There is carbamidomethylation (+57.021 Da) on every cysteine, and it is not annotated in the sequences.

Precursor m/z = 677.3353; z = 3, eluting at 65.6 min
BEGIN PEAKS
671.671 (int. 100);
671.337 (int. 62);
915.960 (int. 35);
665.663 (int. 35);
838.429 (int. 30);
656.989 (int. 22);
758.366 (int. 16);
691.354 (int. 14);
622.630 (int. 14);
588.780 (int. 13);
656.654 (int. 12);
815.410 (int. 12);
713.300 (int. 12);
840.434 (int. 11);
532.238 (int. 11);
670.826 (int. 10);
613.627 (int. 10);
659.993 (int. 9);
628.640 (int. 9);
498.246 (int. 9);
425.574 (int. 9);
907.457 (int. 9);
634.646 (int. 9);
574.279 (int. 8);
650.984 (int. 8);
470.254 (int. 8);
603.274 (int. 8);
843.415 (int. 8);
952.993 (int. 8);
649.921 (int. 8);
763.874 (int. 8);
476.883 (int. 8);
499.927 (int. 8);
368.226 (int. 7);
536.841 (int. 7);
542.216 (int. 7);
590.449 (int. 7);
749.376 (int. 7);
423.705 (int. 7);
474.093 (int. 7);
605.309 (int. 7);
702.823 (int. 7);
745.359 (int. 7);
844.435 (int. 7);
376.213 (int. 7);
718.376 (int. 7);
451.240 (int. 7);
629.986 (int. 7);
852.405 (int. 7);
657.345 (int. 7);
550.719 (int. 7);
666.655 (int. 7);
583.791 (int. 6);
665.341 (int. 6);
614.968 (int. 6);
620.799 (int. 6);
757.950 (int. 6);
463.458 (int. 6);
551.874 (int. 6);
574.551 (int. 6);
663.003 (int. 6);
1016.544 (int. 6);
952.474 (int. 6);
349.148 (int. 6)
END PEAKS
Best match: unassigned

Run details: Species sampled: Homo sapiens. The sample: strain: FreeStyle 293-F; material: cells; treatment: glucagon (1-29); dose: 1 µM; time: 10 min. Proteins were subjected to digestion with trypsin.